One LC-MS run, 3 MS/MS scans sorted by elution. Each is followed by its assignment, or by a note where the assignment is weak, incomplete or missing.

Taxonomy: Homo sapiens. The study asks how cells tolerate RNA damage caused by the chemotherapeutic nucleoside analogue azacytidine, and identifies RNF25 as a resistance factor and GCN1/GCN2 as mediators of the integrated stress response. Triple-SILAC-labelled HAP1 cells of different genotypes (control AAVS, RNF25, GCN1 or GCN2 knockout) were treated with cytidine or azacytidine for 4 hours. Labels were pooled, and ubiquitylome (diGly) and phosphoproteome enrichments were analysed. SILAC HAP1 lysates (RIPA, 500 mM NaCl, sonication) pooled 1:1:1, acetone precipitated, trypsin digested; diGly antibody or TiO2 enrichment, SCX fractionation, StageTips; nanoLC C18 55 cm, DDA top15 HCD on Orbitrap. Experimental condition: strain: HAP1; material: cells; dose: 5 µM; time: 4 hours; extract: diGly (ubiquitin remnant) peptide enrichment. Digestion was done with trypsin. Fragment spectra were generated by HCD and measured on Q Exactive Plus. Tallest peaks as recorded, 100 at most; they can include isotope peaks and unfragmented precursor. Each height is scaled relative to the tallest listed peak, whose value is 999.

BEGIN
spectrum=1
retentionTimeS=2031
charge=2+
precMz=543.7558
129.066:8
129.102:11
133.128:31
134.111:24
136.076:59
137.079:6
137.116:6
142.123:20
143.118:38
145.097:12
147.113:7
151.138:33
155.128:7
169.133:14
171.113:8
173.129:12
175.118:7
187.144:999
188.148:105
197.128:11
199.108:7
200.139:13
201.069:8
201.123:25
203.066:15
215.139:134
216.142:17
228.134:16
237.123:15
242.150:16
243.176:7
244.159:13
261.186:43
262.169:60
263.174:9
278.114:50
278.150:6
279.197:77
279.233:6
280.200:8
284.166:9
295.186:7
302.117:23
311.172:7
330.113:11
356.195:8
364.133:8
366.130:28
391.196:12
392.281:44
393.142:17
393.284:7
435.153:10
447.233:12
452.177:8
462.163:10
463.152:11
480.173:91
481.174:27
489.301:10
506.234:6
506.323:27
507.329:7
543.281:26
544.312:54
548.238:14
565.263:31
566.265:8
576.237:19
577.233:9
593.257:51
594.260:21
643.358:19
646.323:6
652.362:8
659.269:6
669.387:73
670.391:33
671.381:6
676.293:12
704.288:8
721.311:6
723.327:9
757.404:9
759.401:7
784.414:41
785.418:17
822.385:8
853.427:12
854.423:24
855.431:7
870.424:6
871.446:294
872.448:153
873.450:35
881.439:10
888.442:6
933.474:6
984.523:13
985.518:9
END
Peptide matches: unknown

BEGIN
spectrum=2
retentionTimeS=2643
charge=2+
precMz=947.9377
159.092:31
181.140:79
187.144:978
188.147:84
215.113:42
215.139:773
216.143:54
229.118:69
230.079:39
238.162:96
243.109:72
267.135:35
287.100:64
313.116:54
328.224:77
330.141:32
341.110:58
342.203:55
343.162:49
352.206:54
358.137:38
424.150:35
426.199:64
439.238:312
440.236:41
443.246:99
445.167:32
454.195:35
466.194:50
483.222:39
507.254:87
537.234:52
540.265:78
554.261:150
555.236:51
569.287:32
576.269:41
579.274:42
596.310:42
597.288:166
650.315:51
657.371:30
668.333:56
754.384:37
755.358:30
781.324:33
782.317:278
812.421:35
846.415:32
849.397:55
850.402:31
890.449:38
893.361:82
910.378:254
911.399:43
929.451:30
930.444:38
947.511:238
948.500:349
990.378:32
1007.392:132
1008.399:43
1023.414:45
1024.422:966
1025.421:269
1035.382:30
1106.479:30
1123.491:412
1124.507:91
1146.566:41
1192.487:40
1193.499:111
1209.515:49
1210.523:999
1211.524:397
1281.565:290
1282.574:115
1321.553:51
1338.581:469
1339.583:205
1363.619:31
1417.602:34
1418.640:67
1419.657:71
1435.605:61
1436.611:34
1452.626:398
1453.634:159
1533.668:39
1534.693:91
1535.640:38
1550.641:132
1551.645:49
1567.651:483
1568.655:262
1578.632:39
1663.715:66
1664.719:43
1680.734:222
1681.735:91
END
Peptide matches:
#1 TLLDNGASVNQC[+125.0477]DSNGR[+6.0201], probability 0.90
Protein's organism: Homo sapiens
Identified fragments: y1 181.140 | a2 187.144 | a2 13C 188.147 | NQ-CO internal 215.113 | b2 215.139 | b2 13C 216.143 | LD internal 229.118 | DN internal 230.079 | y2 238.162 | NQ internal 243.109 | DNG internal 287.100 | b3 328.224 | NGAS internal 330.141 | LLD internal 342.203 | LDN internal 343.162 | y3 352.206 | DNGA internal 358.137 | y4 439.238 | b4 443.246 | y5-NH3 537.234 | b5-NH3 540.265 | y5 554.261 | b6-H2O 596.310 | b6-NH3 597.288 | b8-NH3 755.358 | y6 782.317 | y7-NH3 893.361 | y7 910.378 | y8-NH3 1007.392 | y8-NH3 13C 1008.399 | y8 1024.422 | y8 13C 1025.421 | y9 1123.491 | y10-NH3 1193.499 | y10 1210.523 | y10 13C 1211.524 | y11 1281.565 | y11 13C 1282.574 | y12-NH3 1321.553 | y12 1338.581 | y12 13C 1339.583 | y13-NH3 1435.605 | y13-NH3 13C 1436.611 | y13 1452.626 | y13 13C 1453.634 | y14 1567.651 | y14 13C 1568.655 | y15-NH3 1663.715 | y15-NH3 13C 1664.719 | y15 1680.734 | y15 13C 1681.735

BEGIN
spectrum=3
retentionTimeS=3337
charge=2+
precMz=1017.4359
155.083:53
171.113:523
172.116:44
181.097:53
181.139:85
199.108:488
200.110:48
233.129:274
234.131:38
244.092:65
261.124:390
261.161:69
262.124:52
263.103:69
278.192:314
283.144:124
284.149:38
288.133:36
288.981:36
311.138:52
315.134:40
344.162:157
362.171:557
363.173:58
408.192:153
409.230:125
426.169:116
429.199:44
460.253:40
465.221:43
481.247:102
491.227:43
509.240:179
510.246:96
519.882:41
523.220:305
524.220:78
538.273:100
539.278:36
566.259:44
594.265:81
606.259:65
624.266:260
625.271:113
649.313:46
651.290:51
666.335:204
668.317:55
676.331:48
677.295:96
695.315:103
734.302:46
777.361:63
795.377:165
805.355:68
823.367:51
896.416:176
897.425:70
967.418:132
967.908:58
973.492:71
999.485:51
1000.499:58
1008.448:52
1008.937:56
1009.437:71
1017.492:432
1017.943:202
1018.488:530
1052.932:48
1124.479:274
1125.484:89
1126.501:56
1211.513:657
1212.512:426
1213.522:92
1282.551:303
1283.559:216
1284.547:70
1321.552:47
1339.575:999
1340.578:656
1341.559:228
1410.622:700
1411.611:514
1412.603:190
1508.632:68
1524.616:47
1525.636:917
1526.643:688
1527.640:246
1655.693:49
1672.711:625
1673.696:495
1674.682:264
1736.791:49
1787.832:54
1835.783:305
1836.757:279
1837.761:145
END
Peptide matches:
#1 TPYFDAGASC[+125.0477]TEQEMPR[+6.0201], probability 0.90
Protein's organism: Homo sapiens
Identified fragments: a2 171.113 | a2 13C 172.116 | b2-H2O 181.097 | y1 181.139 | b2 199.108 | b2 13C 200.110 | PY-CO internal 233.129 | PY-CO internal 13C 234.131 | DAG internal 244.092 | PY internal 261.124 | y2-NH3 261.161 | FD internal 263.103 | y2 278.192 | YF-CO internal 283.144 | YF-CO internal 13C 284.149 | YF internal 311.138 | b3-H2O 344.162 | b3 362.171 | b3 13C 363.173 | PYF internal 408.192 | y3 409.230 | YFD internal 426.169 | a4 481.247 | b4-H2O 491.227 | b4 509.240 | b4 13C 510.246 | PYFD internal 523.220 | PYFD internal 13C 524.220 | y4 538.273 | y4 13C 539.278 | y9++ 606.259 | b5 624.266 | b5 13C 625.271 | y5-NH3 649.313 | y5 666.335 | b6-H2O 677.295 | y6-H2O 777.361 | y6 795.377 | b8-H2O 805.355 | b8 823.367 | y7 896.416 | y7 13C 897.425 | y8 1124.479 | y8 13C 1125.484 | y9 1211.513 | y9 13C 1212.512 | y9 13C2 1213.522 | y10 1282.551 | y10 13C 1283.559 | y11-H2O 1321.552 | y11 1339.575 | y11 13C 1340.578 | y12 1410.622 | y13 1525.636 | y13 13C 1526.643 | y13 13C2 1527.640 | y14-NH3 1655.693 | y14 1672.711 | y15 1835.783